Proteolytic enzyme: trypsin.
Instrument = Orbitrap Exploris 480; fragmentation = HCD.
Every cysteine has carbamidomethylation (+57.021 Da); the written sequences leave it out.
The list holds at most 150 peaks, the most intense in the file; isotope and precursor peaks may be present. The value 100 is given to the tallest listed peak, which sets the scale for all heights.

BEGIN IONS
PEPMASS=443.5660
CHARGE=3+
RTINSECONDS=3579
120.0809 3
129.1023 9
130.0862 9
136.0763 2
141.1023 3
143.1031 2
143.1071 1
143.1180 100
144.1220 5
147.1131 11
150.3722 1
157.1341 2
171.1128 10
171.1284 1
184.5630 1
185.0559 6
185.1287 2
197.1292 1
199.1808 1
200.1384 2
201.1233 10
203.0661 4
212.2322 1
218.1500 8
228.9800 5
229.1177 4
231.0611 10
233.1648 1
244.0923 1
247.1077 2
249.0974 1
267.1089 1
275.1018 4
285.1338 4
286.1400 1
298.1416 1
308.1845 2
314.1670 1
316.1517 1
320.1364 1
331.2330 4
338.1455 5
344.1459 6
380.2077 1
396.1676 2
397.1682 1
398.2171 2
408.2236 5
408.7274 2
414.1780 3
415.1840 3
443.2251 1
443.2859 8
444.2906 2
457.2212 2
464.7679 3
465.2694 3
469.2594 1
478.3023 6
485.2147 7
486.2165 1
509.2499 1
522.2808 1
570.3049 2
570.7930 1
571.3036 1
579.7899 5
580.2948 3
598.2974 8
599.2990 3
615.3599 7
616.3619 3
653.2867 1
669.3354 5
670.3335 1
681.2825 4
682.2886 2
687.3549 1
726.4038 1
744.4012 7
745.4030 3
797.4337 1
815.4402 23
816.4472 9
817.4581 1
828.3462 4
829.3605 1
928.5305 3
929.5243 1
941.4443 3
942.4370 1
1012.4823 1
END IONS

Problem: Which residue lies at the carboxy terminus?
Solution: Lysine, K.

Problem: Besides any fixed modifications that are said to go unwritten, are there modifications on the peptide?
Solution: Yes. Modification list: deamidation on Q7.

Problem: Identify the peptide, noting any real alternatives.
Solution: GIDDIAQ(deam)HFLAK (confidence 0.99)

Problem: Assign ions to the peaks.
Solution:
ion	m/z
a_2	143.12
y_7	815.44
y_1	147.11
b_2	171.11
internal-DD	231.06
y_2-17	201.12
y_7 M+1	816.45
y_1-17	130.09
y_1-18	129.10
y_2	218.15
y_5	615.36
y_6	744.40
internal-AQ(deam)HF	485.21
internal-IDD	344.15
y_4	478.30
y_10^2+	579.79
a_2 M+1	144.12
y_7^2+	408.22
internal-AQ(deam)H	338.15
internal-ID	229.12
internal-DD-28	203.07
internal-HF	285.13
y_3	331.23
y_6 M+1	745.40
internal-DDIA	415.18
y_8^2+	464.77
y_10^2+ M+1	580.29
y_5 M+1	616.36
internal-Q(deam)HF	414.18
y_8	928.53
imm. F	120.08
y_8^2+ M+1	465.27
y_5^2+	308.18
internal-HFL	398.22
y_7^2+ M+1	408.73
y_2-18	200.14
internal-IA-28	157.13
internal-IA	185.13
internal-HFLA	469.26
internal-Q(deam)H	267.11
internal-HF M+1	286.14
internal-AQ(deam)HF M+1	486.22
y_10-18^2+	570.79
y_7 M+2	817.46
y_9^2+	522.28

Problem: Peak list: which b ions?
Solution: b2.

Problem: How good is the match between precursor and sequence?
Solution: From the calculated m/z, 443.5663, an error of -0.8 ppm follows.

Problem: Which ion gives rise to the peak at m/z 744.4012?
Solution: For m/z 744.4012, the assignment is y_6: the last 6 residues (QHFLAK), charge 1+.

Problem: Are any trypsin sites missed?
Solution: No site was missed.